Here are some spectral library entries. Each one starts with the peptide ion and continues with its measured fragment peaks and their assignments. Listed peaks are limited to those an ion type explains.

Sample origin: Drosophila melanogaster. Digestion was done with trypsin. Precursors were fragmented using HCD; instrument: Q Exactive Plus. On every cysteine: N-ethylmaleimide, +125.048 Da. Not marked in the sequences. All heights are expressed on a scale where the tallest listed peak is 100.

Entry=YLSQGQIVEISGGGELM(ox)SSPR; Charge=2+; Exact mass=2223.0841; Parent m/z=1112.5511
Ion m/z,abundance (%),assignment
175.119,7,y1
186.088,4,internal-QG
216.098,9,internal-SQ
249.160,15,a2
272.172,20,y2
277.155,15,b2
299.172,4,internal-GQI
314.146,6,internal-QGQ
359.204,10,y3
364.187,4,b3
401.178,13,internal-SQGQ
446.237,13,y4
474.235,4,b4-H2O
492.245,6,b4
593.273,8,y5
659.316,9,b6-H2O
660.300,8,b6-NH3
677.325,18,b6
706.358,7,y6
762.416,4,a7
772.399,7,b7-H2O
773.387,7,b7-NH3
790.411,20,b7
872.456,5,b8-NH3
889.477,12,b8
892.417,7,y8
942.468,10,y10-CH4SO
949.439,11,y9
974.476,6,y19²⁺
1006.462,40,y10
1018.518,11,b9
1029.497,23,y11-CH4SO
1093.494,100,y11
1104.044,9,parent-NH3²⁺
1131.608,10,b10
1142.576,11,y12-CH4SO
1206.578,40,y12
1271.623,20,y13-CH4SO
1317.614,5,y13-H2O
1335.621,75,y13
1370.690,23,y14-CH4SO
1434.690,72,y14
1483.775,13,y15-CH4SO
1547.774,30,y15
1668.851,6,y17-CH4SO
1732.853,18,y17
//
Estimated probability: 99%

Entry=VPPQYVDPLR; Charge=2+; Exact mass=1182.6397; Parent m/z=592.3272
Ion m/z,abundance (%),assignment
84.045,17,Imm-Q-NH3
86.097,97,Imm-L/I
88.040,3,Imm-D
101.071,9,Imm-Q
112.087,4,Imm-R-NH3
136.076,16,Imm-Y
169.134,35,a2
175.119,24,y1
197.129,24,b2
226.119,6,internal-PQ
385.256,35,y3
494.267,16,y8²⁺
542.793,100,y9²⁺
700.330,13,internal-PPQYVD
762.415,6,y6
890.475,3,y7
987.526,46,y8
//
Estimated probability: 99%

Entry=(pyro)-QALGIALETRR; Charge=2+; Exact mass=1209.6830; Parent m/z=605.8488
Ion m/z,abundance (%),assignment
84.045,16,a1
86.097,100,Imm-L/I
112.087,12,Imm-R-NH3
175.119,55,y1
296.161,14,b3
353.182,25,b4
373.220,10,y6²⁺
415.242,9,y3-NH3
432.266,11,y3
438.273,16,a5
458.273,9,y8²⁺
466.267,14,b5
537.303,16,b6
657.368,18,y5-NH3
728.403,26,y6-NH3
1036.579,10,b10
//
Estimated probability: 99%

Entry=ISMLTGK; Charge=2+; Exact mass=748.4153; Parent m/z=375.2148
Ion m/z,abundance (%),assignment
60.045,3,Imm-S
74.061,1,Imm-T
84.082,8,Imm-K-NH3
86.097,100,Imm-L/I
104.053,4,Imm-M
129.103,6,y1-H2O
130.087,2,y1-NH3
147.113,5,y1
173.129,10,a2
201.124,8,b2
204.134,4,y2
219.080,1,internal-SM
305.182,8,y3
332.164,2,b3
418.266,4,y4
549.307,9,y5
618.331,2,y6-H2O
636.339,22,y6
//
Estimated probability: 99%

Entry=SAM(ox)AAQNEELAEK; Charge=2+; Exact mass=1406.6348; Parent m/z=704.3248
Ion m/z,abundance (%),assignment
101.072,9,Imm-Q
129.102,17,y1-H2O
130.086,12,y1-NH3
131.082,12,a2
147.113,29,y1
159.076,18,b2
219.080,38,internal-AM(ox)
258.144,15,y2-H2O
276.155,16,y2
290.117,26,internal-AM(ox)A
306.112,60,b3
347.193,43,y3
359.137,10,b4-H2O
373.135,11,internal-NEE
377.149,31,b4
384.189,14,b5-CH4SO
430.174,9,b5-H2O
448.186,27,b5
460.276,25,y4
576.250,11,b6
589.317,17,y5
593.292,9,y11-CH4SO²⁺
625.289,40,y11²⁺
672.325,31,parent-CH4SO²⁺
718.361,16,y6
832.410,47,y7
943.434,29,y8-NH3
960.465,72,y8
1031.502,100,y9
1102.541,74,y10
1249.563,11,y11
//
Estimated probability: 99%

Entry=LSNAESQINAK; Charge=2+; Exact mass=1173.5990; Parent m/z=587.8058
Ion m/z,abundance (%),assignment
84.081,11,Imm-K-NH3
86.097,100,Imm-L/I
87.056,32,Imm-N
101.072,7,Imm-Q
129.103,31,y1-H2O
147.113,19,y1
158.093,9,internal-NA-CO
173.129,31,a2
186.088,14,internal-NA
201.123,25,b2
202.082,12,internal-SN
218.150,17,y2
273.120,11,internal-SNA
297.156,8,b3-H2O
315.130,9,internal-NAE
315.167,15,b3
332.193,15,y3
386.204,7,b4
402.161,8,internal-SNAE
445.277,14,y4
487.745,7,y9²⁺
573.334,10,y5
660.366,52,y6
789.413,52,y7
860.444,32,y8
957.464,8,b9
974.493,29,y9
1044.495,11,y10-NH3
1061.520,13,y10
//
Estimated probability: 99%